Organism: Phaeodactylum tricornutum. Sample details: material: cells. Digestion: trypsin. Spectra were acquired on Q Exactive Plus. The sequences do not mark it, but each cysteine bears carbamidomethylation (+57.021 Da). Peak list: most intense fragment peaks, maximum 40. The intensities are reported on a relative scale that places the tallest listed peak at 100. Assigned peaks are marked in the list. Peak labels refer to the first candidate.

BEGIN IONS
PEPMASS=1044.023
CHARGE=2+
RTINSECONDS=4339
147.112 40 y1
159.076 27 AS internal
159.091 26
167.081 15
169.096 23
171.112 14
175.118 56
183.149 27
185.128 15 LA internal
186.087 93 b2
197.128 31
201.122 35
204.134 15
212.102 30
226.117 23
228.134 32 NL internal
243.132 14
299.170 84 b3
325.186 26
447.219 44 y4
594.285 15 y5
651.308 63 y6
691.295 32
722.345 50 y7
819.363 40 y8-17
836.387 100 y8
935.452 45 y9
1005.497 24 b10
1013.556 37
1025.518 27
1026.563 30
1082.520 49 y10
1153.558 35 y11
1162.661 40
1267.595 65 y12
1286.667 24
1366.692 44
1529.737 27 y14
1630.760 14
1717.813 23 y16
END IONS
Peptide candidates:
1. ANLASTYVNAFVNAGFGQDK, strong
Formula: C93H139N25O30; Calculated monoisotopic mass: 2086.0120 Da; Bond coverage: 14 of 19; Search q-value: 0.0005; Measured neutral mass: 2086.031 Da